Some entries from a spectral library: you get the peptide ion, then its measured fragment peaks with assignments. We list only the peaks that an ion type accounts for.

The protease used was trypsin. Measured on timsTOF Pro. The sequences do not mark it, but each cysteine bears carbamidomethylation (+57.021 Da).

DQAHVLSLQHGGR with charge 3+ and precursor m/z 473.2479
289.16 [45] y3
426.22 [65] y4
435.16 [45] b4-NH3
551.25 [35] b5
554.28 [41] y5
667.36 [54] y6
754.38 [36] y7
849.47 [40] y8-H2O
867.47 [100] y8
Confidence: confident

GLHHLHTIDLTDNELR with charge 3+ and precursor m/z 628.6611
288.20 [16] y2
389.71 [12] b7-H2O++
398.71 [23] b7++
417.23 [13] a4
443.25 [10] internal TIDL
445.23 [14] b4
489.26 [11] internal HLHT
503.77 [11] b9-H2O++
512.76 [24] b9++
514.26 [17] y4-NH3
531.29 [22] y4
622.99 [13] precursor-NH3+++
646.31 [39] y5
711.37 [13] y12-H2O++
747.36 [100] y6
779.90 [10] y13-H2O++
788.90 [14] y13++
860.44 [60] y7
975.48 [60] y8
1088.57 [24] y9
Confidence: confident

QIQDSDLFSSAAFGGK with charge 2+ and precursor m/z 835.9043
333.16 [16] internal AFGG
408.22 [13] y4
468.21 [22] b4-NH3
479.26 [48] y5
550.29 [27] y6
555.24 [25] b5-NH3
572.26 [17] b5
637.33 [48] y7
670.27 [32] b6-NH3
687.29 [11] b6
706.33 [25] y14-H2O++
724.36 [100] y8
782.36 [14] b7-H2O
800.38 [16] b7
871.43 [61] y9
984.51 [37] y10
1099.54 [47] y11
1186.57 [24] y12
1301.60 [14] y13
1302.60 [17] y13 13C
1429.66 [35] y14
1670.80 [57] precursor
Confidence: confident

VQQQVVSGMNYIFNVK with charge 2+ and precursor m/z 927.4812
228.13 [4] b2
257.12 [15] internal QQ
339.17 [12] b3-NH3
356.19 [30] b3
360.22 [12] y3
385.18 [9] internal QQQ
455.26 [13] internal QQVV
467.22 [19] b4-NH3
484.25 [43] b4
507.29 [41] y4
565.31 [6] b5-H2O
566.29 [17] b5-NH3
583.32 [86] b5
620.37 [17] y5
636.32 [10] y11++
664.37 [11] b6-H2O
682.38 [40] b6
741.42 [4] a7
751.40 [9] b7-H2O
769.42 [20] b7
783.43 [11] y6
897.48 [27] y7
957.48 [8] b9
1028.52 [13] y8
1085.54 [58] y9
1172.57 [100] y10
1271.64 [69] y11
1370.71 [9] y12
1371.71 [13] y12 13C
1498.76 [10] y13
1608.81 [46] y14-H2O
1626.83 [31] y14
1707.83 [4] b15
1736.86 [11] y15-H2O
1754.88 [23] y15
1853.95 [55] precursor
Confidence: confident

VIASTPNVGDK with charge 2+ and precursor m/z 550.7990
213.16 [3] b2
311.17 [7] internal PNV
319.16 [8] y3
418.23 [11] y4
436.21 [4] y9-NH3++
483.22 [12] internal PNVGD
515.24 [4] y5-NH3
532.27 [12] y5
611.32 [6] y6-H2O
612.30 [5] y6-NH3
629.32 [100] y6
683.37 [3] b7
712.35 [10] y7-H2O
730.37 [11] y7
817.40 [15] y8
870.43 [6] y9-H2O
888.44 [49] y9
1001.53 [3] y10
Confidence: confident